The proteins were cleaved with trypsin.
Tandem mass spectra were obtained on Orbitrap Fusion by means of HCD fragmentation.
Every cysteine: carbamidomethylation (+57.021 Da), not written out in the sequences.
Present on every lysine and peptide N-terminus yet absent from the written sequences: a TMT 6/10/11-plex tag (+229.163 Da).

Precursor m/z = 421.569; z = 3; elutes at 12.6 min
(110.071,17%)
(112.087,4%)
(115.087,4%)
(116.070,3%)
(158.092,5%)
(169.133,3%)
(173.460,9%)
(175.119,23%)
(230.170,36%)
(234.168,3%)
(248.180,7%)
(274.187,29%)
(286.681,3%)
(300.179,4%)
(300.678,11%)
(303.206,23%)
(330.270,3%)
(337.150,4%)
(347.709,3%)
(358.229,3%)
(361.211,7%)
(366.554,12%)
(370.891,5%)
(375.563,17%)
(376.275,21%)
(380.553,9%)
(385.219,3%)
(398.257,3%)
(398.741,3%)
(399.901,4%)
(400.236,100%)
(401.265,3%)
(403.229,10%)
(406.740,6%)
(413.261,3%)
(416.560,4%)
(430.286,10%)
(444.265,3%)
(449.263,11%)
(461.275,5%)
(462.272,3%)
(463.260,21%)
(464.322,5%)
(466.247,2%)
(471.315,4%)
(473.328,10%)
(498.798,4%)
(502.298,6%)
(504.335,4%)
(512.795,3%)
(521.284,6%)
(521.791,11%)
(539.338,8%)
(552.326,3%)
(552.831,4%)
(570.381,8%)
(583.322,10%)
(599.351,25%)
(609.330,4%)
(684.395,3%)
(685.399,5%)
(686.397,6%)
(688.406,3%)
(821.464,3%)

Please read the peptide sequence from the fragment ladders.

Precursor record: m/z 421.569 | charge 3+ | neutral mass 1261.685 Da.

y-ion series, C-terminus onward, starting at 19.018 (water plus a proton):
y1 175.119: +156.101 = R
y2 274.187: +99.068 = V
y3 403.229: +129.042 = E
y4 502.298: +99.069 = V
y5 599.351: +97.053 = P
Difference between MH+ and the last y ion: 663.34 = an open gap

Combined: {663.34}PVEVR. These steps give only the mass of each gap.

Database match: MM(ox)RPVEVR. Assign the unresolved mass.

Gap 663.34 -> (tmt)-MM(ox)R (663.340)
The whole peptide comes to 1261.684 Da, against 1261.685 measured.

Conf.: 90%
Close rivals: M(ox)MRPVEVR (10%)
Peak identities for the first candidate:
mz,ion
112.087,imm. R-NH3
158.092,y1-NH3
175.119,y1
230.170,cleaved tag
274.187,y2
300.179,y5++
361.211,b1
385.219,y3-H2O
400.236,precursor-CH4SO+++
403.229,y3
502.298,y4
599.351,y5